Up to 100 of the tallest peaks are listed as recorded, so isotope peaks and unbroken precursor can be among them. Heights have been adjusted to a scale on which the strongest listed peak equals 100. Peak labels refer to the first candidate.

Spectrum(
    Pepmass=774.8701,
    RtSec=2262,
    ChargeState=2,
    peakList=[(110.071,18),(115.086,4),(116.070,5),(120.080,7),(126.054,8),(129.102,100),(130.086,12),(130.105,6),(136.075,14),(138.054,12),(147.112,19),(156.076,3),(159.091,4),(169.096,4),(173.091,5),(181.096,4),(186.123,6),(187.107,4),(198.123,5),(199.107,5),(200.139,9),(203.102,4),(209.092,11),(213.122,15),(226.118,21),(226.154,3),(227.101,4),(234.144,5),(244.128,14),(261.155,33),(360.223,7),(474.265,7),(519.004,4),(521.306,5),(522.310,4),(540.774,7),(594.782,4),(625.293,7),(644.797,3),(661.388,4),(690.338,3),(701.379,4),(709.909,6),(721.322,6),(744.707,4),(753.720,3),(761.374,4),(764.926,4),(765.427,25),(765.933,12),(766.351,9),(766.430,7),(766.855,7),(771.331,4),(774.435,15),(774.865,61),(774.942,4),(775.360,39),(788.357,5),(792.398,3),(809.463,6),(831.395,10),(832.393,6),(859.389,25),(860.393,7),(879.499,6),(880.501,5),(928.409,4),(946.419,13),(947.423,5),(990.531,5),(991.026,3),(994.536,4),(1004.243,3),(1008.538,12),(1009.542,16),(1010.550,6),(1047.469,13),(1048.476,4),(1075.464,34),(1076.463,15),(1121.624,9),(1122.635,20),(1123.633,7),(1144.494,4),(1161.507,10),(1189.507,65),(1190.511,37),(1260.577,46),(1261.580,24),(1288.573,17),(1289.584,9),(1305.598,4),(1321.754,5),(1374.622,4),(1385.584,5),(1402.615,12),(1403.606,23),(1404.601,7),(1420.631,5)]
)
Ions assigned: 147.112 is y1 +K, 261.155 is y2 +N, 360.223 is y3 +V, 474.265 is y4 +N, 690.338 is y6 +SE, 761.374 is y7 +A, 540.774 is y9²⁺ +RY, 625.293 is b5, 788.357 is b6 +Y, 859.389 is b7 +A, 946.419 is b8 +S, 1075.464 is b9 +E, 1189.507 is b10 +N, 1288.573 is b11 +V, 644.797 is b11²⁺, 1402.615 is b12 +N, 129.102 is y1-H2O, 130.086 is y1-NH3, 244.128 is y2-NH3, 771.331 is b6-NH3, 928.409 is b8-H2O, 1385.584 is b12-NH3, 831.395 is a7, 1047.469 is a9, 1161.507 is a10, 1260.577 is a11, 1374.622 is a12, 766.351 is precursor-NH3²⁺, 774.865 is precursor²⁺, 136.075 is imm. Y, 130.105 is y1-H2O M+1, 766.855 is precursor-NH3²⁺ M+1, 775.360 is precursor²⁺ M+1, 832.393 is a7 M+1, 860.393 is b7 M+1, 947.423 is b8 M+1, 1048.476 is a9 M+1, 1076.463 is b9 M+1, 1190.511 is b10 M+1, 1261.580 is a11 M+1, 1289.584 is b11 M+1
Ranking: {"[Gln->pyro-Glu]-QEIDRYASENVNK": 0.99}
Mods: cyclisation to pyroglutamate on the N-terminus; Monoisotopic mass: 1547.7216 Da; Precursor mass error: +2.6 ppm; Intensity explained: 63%; Cleavages seen: 9 of 12; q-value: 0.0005

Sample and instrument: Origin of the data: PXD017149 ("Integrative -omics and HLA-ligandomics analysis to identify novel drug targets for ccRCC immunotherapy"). Organism of origin: Homo sapiens. Sample details: material: tumor tissue; clinical group: clear cell renal cell carcinoma; extract: HLA class II peptides (Tü39 and L243 immunoprecipitation). No protease digestion was performed before the peptides were measured. Spectra were acquired by HCD fragmentation; the instrument was LTQ Orbitrap.